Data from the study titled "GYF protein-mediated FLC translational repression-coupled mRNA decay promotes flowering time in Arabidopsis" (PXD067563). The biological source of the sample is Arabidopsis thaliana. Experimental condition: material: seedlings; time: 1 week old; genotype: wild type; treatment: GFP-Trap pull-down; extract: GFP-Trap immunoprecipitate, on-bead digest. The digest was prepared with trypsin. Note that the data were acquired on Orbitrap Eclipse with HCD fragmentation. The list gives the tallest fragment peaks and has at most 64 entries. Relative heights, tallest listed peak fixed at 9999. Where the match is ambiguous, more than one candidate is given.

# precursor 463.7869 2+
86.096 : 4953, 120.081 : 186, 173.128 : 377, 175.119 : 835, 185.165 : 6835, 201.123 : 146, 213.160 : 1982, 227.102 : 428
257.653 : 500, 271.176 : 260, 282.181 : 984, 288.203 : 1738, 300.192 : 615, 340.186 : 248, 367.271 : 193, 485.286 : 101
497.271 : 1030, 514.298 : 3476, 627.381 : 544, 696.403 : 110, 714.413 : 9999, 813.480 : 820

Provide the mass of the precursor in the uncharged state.
First m/z − 1.00728, then × 2: 925.559 Da.

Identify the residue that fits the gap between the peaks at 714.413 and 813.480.
Subtraction gives 99.067, which matches the residue mass of valine (V) (99.068).

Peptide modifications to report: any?
No, there is none to report.

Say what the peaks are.
* 175.119 = y(1) +R
* 288.203 = y(2) +I
* 514.298 = y(4) +PE
* 257.653 = y(4)^2+
* 627.381 = y(5) +L
* 714.413 = y(6) +S
* 813.480 = y(7) +V
* 213.160 = b(2) +LV
* 300.192 = b(3) +S
* 271.176 = y(2)-NH3
* 497.271 = y(4)-NH3
* 696.403 = y(6)-H2O
* 282.181 = b(3)-H2O
* 185.165 = a(2)
* 173.128 = int(SL-CO)
* 201.123 = int(SL)
* 227.102 = int(PE)
* 340.186 = int(LPE)
* 86.096 = L/I immonium

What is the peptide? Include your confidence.
LVSLPEIR, high

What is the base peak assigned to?
Assignment for m/z 714.413: y(6), i.e. the last 6 residues (SLPEIR), charge 1+.

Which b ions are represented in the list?
b2 and b3.